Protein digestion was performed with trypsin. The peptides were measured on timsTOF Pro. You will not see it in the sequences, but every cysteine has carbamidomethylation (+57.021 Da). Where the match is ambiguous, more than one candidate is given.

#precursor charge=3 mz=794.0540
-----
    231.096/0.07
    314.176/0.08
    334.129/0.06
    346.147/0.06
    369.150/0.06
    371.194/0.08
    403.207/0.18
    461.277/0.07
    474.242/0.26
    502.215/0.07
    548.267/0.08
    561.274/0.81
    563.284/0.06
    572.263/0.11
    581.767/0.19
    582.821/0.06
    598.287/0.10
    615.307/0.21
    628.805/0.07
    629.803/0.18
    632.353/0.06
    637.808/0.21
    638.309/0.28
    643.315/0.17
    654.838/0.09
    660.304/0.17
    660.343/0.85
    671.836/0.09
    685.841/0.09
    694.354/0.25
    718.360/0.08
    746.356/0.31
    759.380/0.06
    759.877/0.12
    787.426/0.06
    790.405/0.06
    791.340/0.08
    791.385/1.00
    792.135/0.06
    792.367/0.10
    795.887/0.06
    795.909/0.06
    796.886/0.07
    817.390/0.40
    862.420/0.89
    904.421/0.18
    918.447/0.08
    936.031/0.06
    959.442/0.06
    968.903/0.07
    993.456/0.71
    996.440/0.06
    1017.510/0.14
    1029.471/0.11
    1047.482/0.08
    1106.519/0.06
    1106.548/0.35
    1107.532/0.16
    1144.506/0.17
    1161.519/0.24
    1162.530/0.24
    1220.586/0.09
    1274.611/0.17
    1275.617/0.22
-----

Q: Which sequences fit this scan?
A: QELPFMATENIIMAMVSAGGNR
Conf.: secure

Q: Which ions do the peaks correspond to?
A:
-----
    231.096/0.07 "int. TE"
    314.176/0.08 "n/a"
    334.129/0.06 "int. MAM"
    346.147/0.06 "n/a"
    369.150/0.06 "n/a"
    371.194/0.08 "b3"
    403.207/0.18 "y4"
    461.277/0.07 "n/a"
    474.242/0.26 "y5"
    502.215/0.07 "n/a"
    548.267/0.08 "n/a"
    561.274/0.81 "y6"
    563.284/0.06 "n/a"
    572.263/0.11 "n/a"
    581.767/0.19 "n/a"
    582.821/0.06 "n/a"
    598.287/0.10 "b5-17"
    615.307/0.21 "b5"
    628.805/0.07 "n/a"
    629.803/0.18 "n/a"
    632.353/0.06 "n/a"
    637.808/0.21 "n/a"
    638.309/0.28 "n/a"
    643.315/0.17 "y7-17"
    654.838/0.09 "n/a"
    660.304/0.17 "n/a"
    660.343/0.85 "y7"
    671.836/0.09 "n/a"
    685.841/0.09 "n/a"
    694.354/0.25 "n/a"
    718.360/0.08 "a6"
    746.356/0.31 "b6"
    759.380/0.06 "n/a"
    759.877/0.12 "n/a"
    787.426/0.06 "n/a"
    790.405/0.06 "n/a"
    791.340/0.08 "n/a"
    791.385/1.00 "y8"
    792.135/0.06 "n/a"
    792.367/0.10 "n/a"
    795.887/0.06 "n/a"
    795.909/0.06 "n/a"
    796.886/0.07 "n/a"
    817.390/0.40 "b7"
    862.420/0.89 "y9"
    904.421/0.18 "n/a"
    918.447/0.08 "b8"
    936.031/0.06 "n/a"
    959.442/0.06 "n/a"
    968.903/0.07 "n/a"
    993.456/0.71 "y10"
    996.440/0.06 "n/a"
    1017.510/0.14 "n/a"
    1029.471/0.11 "b9-18"
    1047.482/0.08 "b9"
    1106.519/0.06 "n/a"
    1106.548/0.35 "y11"
    1107.532/0.16 "n/a"
    1144.506/0.17 "b10-17"
    1161.519/0.24 "b10"
    1162.530/0.24 "b10 iso1"
    1220.586/0.09 "n/a"
    1274.611/0.17 "b11"
    1275.617/0.22 "b11 iso1"
-----

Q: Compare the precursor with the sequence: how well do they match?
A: theoretical_mz=794.0534; error=+0.7 ppm.

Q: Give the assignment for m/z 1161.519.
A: mz=1161.519; ion=b10; description=the first 10 residues (QELPFMATEN), charge 1+